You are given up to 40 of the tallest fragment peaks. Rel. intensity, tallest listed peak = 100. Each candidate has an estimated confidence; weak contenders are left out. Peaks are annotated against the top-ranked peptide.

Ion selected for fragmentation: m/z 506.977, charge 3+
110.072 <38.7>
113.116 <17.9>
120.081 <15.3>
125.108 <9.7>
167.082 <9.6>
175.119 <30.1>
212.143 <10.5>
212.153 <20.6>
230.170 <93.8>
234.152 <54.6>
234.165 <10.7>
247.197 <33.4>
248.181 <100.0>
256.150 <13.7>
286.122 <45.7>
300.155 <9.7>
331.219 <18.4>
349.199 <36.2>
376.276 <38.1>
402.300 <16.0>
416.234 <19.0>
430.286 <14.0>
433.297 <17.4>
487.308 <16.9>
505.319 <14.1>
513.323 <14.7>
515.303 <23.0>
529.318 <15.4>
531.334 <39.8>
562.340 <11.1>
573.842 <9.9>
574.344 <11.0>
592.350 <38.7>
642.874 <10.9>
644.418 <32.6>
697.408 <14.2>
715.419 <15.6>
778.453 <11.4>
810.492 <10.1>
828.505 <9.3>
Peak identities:
230.17: cleaved tag
531.33: b3
592.35: y3
376.28: y1
644.42: b4
331.22: b1
487.31: y2-H2O
513.32: b3-H2O
505.32: y2
430.29: b2
778.45: y5
574.34: y3-H2O
810.49: b6-H2O
828.51: b6
Possible peptides:
  (+229.16)-TVTLPSVSEK(+229.16), probability 0.99
Modifications: a TMT 6/10/11-plex tag on the N-terminus and a TMT 6/10/11-plex tag on K10
Elemental formula: C62[13C]8H121N13[15N]2O21
Explained intensity: 37%
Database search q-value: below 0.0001
Observed mass: 1517.909 Da
Residues whose order the peaks leave open: none

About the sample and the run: The sample is from Synechococcus elongatus PCC 7942 = FACHB-805. The sample: strain: PCC 7942; method: TMT labelling, nanoLC-MS/MS Q Exactive HF-X, HCD DDA; mixed conditions: uninduced, 2 h induced, 4 h induced degron system (3 replicates each). The enzyme used for digestion was trypsin.